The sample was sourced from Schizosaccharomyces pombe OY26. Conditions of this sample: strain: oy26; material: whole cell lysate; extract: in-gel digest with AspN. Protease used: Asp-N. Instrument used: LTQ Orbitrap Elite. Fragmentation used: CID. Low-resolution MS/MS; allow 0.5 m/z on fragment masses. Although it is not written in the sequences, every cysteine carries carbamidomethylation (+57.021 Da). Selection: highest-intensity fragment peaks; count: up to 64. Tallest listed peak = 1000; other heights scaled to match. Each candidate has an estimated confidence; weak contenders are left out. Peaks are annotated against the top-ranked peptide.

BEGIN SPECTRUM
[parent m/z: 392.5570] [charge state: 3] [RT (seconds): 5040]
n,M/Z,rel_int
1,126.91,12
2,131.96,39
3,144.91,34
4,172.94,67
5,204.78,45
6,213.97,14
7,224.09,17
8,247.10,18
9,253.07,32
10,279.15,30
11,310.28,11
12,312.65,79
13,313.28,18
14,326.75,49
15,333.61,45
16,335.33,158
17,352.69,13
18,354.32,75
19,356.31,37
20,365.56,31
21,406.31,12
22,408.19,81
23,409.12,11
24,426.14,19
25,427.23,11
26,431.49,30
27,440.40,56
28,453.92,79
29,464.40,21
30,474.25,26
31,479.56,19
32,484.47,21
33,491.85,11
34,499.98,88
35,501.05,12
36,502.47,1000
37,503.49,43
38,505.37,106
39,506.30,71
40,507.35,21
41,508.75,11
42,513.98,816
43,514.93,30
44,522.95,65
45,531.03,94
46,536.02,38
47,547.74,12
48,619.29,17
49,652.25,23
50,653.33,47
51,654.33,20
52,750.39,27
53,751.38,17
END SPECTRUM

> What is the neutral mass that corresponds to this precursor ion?
The expression (m/z − 1.00728) × 3 evaluates to 1174.649 Da.

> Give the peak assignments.
131.96: y1 +L, 279.15: y2 +F, 653.33: y5 +FKV, 750.39: y6 +P, 453.92: y7(2+) +R, 502.47: y8(2+) +P, 531.03: y9(2+) +G, 172.94: b2 +DG, 408.19: b4-H2O, 652.25: b6-H2O, 513.98: b9-H2O(2+), 144.91: a2, 335.33: y8(3+) or b6(2+), 409.12: b4-H2O+i, 654.33: y5+i

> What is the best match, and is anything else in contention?
DGPRPFKVFL (confidence 99%)

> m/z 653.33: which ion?
m/z 653.33 corresponds to y5, i.e. the last 5 residues (FKVFL), charge 1+.